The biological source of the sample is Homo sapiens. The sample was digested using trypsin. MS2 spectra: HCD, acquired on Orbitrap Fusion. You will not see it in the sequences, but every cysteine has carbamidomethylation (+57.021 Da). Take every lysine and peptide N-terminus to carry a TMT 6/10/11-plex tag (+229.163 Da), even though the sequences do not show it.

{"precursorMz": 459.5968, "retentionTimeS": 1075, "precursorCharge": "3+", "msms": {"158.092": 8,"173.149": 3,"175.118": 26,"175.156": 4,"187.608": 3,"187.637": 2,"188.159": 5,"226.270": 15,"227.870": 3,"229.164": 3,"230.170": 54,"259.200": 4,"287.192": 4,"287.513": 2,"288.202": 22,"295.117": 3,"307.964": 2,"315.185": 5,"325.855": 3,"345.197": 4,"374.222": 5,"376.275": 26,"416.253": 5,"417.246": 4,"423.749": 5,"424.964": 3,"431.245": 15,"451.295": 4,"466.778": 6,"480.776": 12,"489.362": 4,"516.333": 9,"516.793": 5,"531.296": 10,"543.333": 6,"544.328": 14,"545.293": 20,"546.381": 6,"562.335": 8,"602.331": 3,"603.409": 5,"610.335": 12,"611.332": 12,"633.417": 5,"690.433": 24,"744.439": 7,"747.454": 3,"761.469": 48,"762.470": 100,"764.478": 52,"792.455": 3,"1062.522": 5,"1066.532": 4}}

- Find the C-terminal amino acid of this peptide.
  It is arginine (R).

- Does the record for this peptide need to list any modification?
  Modifications to report: none.

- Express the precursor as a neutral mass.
  By the relation M = (m/z − 1.00728) × 3, M is 1375.769 Da.

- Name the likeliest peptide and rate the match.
  DKEEEIR
Estimated confidence: very likely

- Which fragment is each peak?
  158.092 y1-NH3 | 175.118 y1 | 230.170 whole tag | 288.202 y2 | 345.197 b1 | 416.253 b3 2+ | 417.246 y3 | 480.776 b4 2+ | 516.793 y6 2+ | 545.293 b5 2+

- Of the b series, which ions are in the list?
  b1, b3, b4 and b5.

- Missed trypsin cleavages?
  Missed sites: 1, after K2.